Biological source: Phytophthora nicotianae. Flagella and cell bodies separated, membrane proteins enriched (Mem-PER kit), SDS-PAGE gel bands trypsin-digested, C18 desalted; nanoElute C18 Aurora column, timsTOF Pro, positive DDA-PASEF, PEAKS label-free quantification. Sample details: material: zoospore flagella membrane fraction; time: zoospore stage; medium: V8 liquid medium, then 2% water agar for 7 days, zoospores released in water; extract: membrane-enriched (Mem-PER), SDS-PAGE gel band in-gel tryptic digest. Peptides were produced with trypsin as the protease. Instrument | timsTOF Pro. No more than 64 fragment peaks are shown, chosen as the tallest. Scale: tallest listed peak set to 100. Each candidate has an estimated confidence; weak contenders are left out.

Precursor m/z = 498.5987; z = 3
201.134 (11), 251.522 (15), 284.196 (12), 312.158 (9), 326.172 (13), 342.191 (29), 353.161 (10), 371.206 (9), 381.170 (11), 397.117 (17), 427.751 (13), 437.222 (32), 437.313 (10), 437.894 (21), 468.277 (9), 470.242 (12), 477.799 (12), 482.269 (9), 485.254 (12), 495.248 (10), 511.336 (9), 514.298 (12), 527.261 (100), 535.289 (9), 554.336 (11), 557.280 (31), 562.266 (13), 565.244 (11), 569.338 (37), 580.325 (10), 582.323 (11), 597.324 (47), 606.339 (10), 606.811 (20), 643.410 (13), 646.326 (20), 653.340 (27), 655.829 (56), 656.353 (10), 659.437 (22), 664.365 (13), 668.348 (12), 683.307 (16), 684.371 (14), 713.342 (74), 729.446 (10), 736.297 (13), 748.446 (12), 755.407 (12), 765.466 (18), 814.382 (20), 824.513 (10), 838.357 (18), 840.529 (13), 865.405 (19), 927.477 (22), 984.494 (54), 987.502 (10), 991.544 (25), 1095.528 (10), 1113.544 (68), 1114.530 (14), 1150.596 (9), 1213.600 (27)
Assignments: 470.242 -> y4, 527.261 -> y5 +G, 713.342 -> y6 +W, 814.382 -> y7 +T, 927.477 -> y8 +L, 984.494 -> y9 +G, 1113.544 -> y10 +E, 557.280 -> y10^2+, 606.811 -> y11^2+ +V, 1095.528 -> y10-H2O, 646.326 -> y12-H2O^2+, 326.172 -> internal-PVE
Possible peptides:
* ALPVEGLTWGEGHK (confidence 99%)
Elemental formula: C68H104N18O20
Theoretical neutral mass: 1492.7674 Da
Intensity explained: 35%
Neutral mass: 1492.774 Da
Order not shown by the fragments: A1-P3, E11-K14